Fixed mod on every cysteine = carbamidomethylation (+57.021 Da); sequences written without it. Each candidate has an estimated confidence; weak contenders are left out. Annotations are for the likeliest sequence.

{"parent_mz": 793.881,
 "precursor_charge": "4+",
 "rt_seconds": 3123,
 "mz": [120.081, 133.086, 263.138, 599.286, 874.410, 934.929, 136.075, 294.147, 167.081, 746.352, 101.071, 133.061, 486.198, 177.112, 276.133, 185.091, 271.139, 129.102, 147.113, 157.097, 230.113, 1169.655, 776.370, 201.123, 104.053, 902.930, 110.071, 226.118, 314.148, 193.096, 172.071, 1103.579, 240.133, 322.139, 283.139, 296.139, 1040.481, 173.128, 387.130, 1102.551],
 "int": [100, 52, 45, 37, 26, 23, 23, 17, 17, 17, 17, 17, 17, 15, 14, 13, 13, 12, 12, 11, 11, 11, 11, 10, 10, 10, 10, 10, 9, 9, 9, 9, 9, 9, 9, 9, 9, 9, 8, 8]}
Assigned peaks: imm. Q = 101.07; imm. M = 104.05; imm. H = 110.07; imm. F = 120.08; y1-H2O+ = 129.10; imm. Y = 136.08; y1+ = 147.11; internal VG = 157.10; internal PS-H2O = 167.08; internal SI-CO = 173.13; internal PS = 185.09; internal SI = 201.12; internal QP = 226.12; internal FQ = 276.13; y2+ = 294.15; y5-NH3++ = 296.14; b3+ = 387.13; b4+ = 486.20; b5+ = 599.29; b6+ = 746.35; y14++ = 776.37; b7+ = 874.41; y17-CH4SO++ = 902.93; y17++ = 934.93; b9-H2O+ = 1040.48
Suggested sequence: CPEVLFQPSFVGMEAAGIHETTYNSIM(+15.99)K
Confidence in the match: probable, 90%
Modifications: oxidation on M27
Calculated monoisotopic mass: 3171.4715 Da
Bond coverage: 9 of 27
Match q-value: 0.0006
Measured neutral mass: 3171.495 Da
Order taken from the database: C1-E3, P8-V11, G12-E14, A15-I26

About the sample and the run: The sample under study is from Arabidopsis thaliana. The peptides come from proteins digested with trypsin. The instrument in this experiment was LTQ; ions were fragmented by HCD.